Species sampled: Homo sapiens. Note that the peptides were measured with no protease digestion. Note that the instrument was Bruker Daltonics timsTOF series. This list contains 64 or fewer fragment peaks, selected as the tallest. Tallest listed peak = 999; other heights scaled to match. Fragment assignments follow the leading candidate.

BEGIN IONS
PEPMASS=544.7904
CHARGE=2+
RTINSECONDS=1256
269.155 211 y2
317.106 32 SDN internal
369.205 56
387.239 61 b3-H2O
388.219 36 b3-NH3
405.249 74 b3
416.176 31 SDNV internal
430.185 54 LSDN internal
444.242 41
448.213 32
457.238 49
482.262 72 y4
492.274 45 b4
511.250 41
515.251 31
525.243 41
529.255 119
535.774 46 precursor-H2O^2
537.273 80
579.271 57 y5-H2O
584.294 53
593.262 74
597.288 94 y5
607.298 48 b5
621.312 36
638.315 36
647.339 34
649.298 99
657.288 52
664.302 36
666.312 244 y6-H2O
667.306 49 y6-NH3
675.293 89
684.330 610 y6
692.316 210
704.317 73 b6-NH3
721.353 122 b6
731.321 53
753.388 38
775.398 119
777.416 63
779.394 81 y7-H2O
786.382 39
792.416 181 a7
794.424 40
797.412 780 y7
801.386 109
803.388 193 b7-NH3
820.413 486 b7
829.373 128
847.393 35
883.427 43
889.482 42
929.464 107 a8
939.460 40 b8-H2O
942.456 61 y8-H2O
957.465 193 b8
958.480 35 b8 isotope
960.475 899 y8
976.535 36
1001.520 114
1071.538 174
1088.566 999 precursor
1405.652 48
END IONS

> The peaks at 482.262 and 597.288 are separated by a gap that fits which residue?
Taking the difference yields 115.026, in agreement with aspartate (D), residue mass 115.027.

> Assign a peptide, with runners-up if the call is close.
* KYLSDNVHL (very strong)